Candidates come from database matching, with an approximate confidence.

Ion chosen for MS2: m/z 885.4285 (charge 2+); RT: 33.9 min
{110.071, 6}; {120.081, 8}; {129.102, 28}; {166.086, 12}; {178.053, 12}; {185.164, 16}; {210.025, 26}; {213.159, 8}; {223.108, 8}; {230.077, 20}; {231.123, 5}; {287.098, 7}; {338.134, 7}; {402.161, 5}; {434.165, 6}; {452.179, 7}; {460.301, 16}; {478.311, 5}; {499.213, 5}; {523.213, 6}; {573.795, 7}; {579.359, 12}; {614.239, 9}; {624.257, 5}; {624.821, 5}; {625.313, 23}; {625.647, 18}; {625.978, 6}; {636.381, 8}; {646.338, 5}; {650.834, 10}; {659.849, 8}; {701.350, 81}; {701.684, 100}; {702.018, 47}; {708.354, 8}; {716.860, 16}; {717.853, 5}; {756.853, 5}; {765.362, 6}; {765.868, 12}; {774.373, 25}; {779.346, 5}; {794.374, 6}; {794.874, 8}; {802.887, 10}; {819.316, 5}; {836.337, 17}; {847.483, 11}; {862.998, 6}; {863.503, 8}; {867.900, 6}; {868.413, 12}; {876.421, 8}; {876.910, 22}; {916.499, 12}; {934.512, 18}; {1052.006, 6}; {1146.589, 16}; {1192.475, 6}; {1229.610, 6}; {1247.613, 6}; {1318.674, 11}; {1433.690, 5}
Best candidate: VLKHTGPNSPDTANDGF
Estimated probability: 99%
PTMs: none; Monoisotopic mass: 1768.8380 Da; Precursor mass error: +2.5 ppm; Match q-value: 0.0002; Neutral mass: 1768.842 Da; Residues the ladder does not order: V1-L2, K3-H4, P7-N8, P10-D11
Labelled peaks: 110.071 imm. H | 120.081 imm. F | 166.086 y(1) | 185.164 a(2) | 213.159 b(2) | 223.108 y(2) | 230.077 internal-ND | 287.098 internal-NDG | 338.134 y(3) | 402.161 internal-DTAN | 434.165 y(4)-H2O | 452.179 y(4) | 460.301 b(4)-H2O | 478.311 b(4) | 499.213 internal-PDTAN | 523.213 y(5) | 573.795 b(11)++ | 579.359 b(5) | 614.239 internal-PDTAND | 624.257 y(6) | 636.381 b(6) | 650.834 b(13)-H2O++ | 708.354 b(14)-NH3++ | 716.860 b(14)++ | 765.362 b(15)-H2O++ | 765.868 b(15)-NH3++ | 774.373 b(15)++ | 779.346 y(15)++ | 794.374 b(16)-NH3++ | 794.874 b(16)-NH3++ iso1 | 802.887 b(16)++ | 819.316 y(8)-NH3 | 836.337 y(8) | 847.483 b(8) | 876.421 precursor-H2O++ | 876.910 precursor-NH3++ | 916.499 b(9)-H2O | 934.512 b(9) | 1146.589 b(11) | 1229.610 b(12)-H2O | 1318.674 b(13)

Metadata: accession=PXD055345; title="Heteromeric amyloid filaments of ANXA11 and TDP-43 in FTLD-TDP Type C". Material from Homo sapiens was analysed. Sample details: material: prefrontal cortex, sarkosyl-insoluble filament extract; clinical group: FTLD-TDP type C; extract: sarkosyl-insoluble, chymotrypsin digest; fraction: 2. The protease here was chymotrypsin. The fragmentation method was HCD, and the measurements were made on Q Exactive Plus.